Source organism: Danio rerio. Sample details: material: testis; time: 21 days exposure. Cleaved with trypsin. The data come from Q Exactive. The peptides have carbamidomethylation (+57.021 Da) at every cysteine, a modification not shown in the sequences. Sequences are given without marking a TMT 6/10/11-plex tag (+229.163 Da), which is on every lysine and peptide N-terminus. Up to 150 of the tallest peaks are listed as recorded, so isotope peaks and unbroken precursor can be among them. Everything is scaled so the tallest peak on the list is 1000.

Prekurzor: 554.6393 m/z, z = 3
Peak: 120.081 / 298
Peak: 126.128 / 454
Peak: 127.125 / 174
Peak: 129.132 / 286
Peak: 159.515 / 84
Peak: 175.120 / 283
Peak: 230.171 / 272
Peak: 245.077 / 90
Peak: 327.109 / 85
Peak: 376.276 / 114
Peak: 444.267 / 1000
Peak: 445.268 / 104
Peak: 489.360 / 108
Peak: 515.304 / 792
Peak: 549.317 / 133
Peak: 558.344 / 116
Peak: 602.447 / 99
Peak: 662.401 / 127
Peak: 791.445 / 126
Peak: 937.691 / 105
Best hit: VDALQDEINFLR
Confidence in the match: 0.99
Modifications: only the fixed ones; Chemical formula: C71[13C]4H121N18[15N]O23; Theoretical neutral mass: 1660.8987 Da; Matched intensity: 85%; Protein's organism: Danio rerio; Neutral mass: 1660.896 Da; Order taken from the database: V1-D2, L4-D6, N9-L11
Assigned peaks: 120.081 is F immonium | 126.128 is tag reporter | 127.125 is tag reporter | 129.132 is tag reporter | 175.120 is y1 | 230.171 is tag ion | 245.077 is int(DE) | 444.267 is b2 | 445.268 is b2 iso1 | 515.304 is b3 | 549.317 is y4 | 662.401 is y5 | 791.445 is y6